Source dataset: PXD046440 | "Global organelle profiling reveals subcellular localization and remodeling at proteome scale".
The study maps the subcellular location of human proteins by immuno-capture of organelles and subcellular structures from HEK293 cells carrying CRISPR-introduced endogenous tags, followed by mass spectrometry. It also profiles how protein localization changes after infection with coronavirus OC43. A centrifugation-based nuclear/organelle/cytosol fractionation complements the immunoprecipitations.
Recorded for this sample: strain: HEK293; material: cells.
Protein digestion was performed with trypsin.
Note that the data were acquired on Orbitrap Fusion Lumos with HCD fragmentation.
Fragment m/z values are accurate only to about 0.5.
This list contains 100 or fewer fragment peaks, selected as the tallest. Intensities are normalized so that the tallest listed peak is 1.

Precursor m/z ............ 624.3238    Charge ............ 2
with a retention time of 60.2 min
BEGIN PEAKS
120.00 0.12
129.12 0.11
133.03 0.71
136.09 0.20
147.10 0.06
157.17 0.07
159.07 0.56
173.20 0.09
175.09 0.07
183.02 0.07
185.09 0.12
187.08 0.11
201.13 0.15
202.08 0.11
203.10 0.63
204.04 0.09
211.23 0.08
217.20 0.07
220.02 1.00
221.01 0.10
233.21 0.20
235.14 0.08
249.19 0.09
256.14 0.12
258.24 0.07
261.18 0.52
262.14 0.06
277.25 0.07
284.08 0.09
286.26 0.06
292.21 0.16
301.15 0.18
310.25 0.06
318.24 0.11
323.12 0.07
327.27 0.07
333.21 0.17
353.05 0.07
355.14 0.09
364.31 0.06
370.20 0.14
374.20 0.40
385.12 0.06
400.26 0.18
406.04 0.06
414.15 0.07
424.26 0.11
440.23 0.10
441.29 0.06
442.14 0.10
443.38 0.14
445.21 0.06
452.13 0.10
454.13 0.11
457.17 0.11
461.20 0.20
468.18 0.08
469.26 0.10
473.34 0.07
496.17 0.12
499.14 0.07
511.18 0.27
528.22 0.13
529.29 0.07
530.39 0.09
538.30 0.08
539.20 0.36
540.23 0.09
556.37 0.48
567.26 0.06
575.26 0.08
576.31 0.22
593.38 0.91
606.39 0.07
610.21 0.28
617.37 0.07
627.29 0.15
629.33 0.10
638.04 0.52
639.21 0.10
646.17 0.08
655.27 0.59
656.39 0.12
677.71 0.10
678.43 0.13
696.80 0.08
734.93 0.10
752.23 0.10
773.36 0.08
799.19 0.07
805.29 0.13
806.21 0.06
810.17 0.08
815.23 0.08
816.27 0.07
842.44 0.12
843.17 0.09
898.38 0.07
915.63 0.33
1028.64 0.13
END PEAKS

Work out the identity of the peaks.
129.12 [a2], 133.03 [y1], 136.09 [Imm-Y], 157.17 [b2], 159.07 [Imm-W], 203.10 [y2-NH3], 220.02 [y2], 256.14 [b3], 333.21 [y3], 414.15 [a4], 424.26 [b4-H2O], 442.14 [b4], 496.17 [y4], 538.30 [b5-H2O], 556.37 [b5], 575.26 [y5-H2O], 576.31 [y5-NH3], 593.38 [y5], 655.27 [b6], 656.39 [b6 isotope], 898.38 [b8-NH3], 915.63 [b8], 1028.64 [b9]

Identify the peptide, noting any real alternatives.
* VGVWNVPYISN (0.99)

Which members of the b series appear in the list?
b2, b3, b4, b5, b6, b8 and b9.

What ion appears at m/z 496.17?
m/z 496.17 is due to y4, that is, the last 4 residues (YISN), charge 1+.

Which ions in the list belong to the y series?
y1, y2, y3, y4 and y5.

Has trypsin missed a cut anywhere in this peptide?
No missed cleavages.